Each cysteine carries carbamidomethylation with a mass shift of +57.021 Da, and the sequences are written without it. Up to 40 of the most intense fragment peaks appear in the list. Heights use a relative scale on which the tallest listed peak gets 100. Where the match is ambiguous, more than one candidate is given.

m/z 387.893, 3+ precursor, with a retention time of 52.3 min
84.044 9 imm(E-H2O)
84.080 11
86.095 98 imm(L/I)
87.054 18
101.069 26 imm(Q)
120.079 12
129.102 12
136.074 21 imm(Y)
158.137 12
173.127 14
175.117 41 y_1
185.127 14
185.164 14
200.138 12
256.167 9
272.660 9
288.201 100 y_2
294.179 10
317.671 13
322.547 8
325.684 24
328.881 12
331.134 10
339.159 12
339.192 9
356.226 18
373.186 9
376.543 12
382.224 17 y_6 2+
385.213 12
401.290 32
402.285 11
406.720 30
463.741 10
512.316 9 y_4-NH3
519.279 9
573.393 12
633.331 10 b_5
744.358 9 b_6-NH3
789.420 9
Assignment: LREAYQILR
Match probability: 45%
Could also be: LREAYQLIR [45%]
Precursor neutral mass: 1160.657 Da

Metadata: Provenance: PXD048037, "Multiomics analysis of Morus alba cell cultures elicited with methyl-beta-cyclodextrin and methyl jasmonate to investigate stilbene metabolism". Derived from Morus alba. Sample conditions: material: suspension culture cells; extract: total protein, phenol extraction, tryptic digest. Protein digestion was performed with trypsin. Instrument: 6550 iFunnel Q-TOF LC/MS (fragmentation by CID).